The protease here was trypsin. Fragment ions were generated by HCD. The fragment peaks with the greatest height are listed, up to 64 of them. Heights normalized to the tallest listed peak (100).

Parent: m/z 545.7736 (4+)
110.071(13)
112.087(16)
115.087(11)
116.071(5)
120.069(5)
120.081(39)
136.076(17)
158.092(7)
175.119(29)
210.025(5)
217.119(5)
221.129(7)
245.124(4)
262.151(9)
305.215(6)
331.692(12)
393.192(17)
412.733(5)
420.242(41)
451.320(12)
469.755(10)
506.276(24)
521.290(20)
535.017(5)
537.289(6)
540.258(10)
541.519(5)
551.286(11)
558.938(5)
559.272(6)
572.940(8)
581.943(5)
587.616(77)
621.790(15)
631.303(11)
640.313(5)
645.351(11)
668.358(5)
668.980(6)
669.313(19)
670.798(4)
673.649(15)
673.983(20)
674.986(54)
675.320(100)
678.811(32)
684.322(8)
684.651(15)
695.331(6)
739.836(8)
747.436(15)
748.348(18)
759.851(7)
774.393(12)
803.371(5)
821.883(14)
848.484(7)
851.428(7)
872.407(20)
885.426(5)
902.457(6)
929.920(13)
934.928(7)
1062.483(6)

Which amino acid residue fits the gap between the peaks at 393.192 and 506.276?
gap=113.084; residue=leucine or isoleucine (L/I); residue mass=113.084

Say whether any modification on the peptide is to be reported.
Yes, it bears a TMTpro tag on the N-terminus and carbamidomethylation on C7.

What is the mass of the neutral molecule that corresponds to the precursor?
The value is 2179.065 Da, the product of (m/z − 1.00728) and 4.

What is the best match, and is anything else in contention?
1. (+304.21)-DTFRNYC(+57.02)QERLMSR | 99%

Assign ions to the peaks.
immonium R-NH3: 112.087
immonium F: 120.081
immonium Y: 136.076
y(1)-NH3: 158.092
y(1): 175.119
y(2)-NH3: 245.124
y(2): 262.151
tag ion: 305.215
y(5)²⁺: 331.692
y(3): 393.192
b(4)²⁺: 412.733
b(1): 420.242
b(5)²⁺: 469.755
y(4): 506.276
b(2): 521.290
y(8)²⁺: 540.258
parent-NH3⁴⁺: 541.519
b(6)²⁺: 551.286
b(10)³⁺: 558.938
b(10)³⁺ 13C: 559.272
y(13)³⁺: 587.616
y(9)²⁺: 621.790
b(7)²⁺: 631.303
b(12)³⁺: 640.313
y(5)-NH3: 645.351
b(3): 668.358
y(10)²⁺: 678.811
b(8)²⁺: 695.331
y(11)-NH3²⁺: 748.348
b(9)²⁺: 759.851
y(6)-NH3: 774.393
y(12)-NH3²⁺: 821.883
y(13)-NH3²⁺: 872.407
y(7)-NH3: 902.457
y(8)-NH3: 1062.483